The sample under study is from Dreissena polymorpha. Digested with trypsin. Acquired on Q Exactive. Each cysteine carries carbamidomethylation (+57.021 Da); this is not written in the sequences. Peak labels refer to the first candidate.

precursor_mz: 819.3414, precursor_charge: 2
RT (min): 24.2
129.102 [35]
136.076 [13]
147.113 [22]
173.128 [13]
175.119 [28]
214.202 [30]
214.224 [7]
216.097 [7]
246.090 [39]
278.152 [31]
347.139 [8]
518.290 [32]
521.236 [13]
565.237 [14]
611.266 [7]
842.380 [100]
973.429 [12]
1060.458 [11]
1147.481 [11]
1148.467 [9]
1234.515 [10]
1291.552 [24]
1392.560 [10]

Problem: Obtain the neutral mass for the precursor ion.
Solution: 1636.668 Da, obtained as 2 × (m/z − 1.00728).

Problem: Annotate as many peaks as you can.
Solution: 842.380 y8, 246.090 b2, 129.102 y1-H2O, 278.152 y2, 1291.552 y13, 147.113 y1, 565.237 y11-H2O++, 521.236 y5, 973.429 y9, 1147.481 y11, 1060.458 y10, 1234.515 y12, 347.139 b3, 216.097 internal NT

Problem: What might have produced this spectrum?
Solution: MNTGSSSMPSHAGDMK (very strong)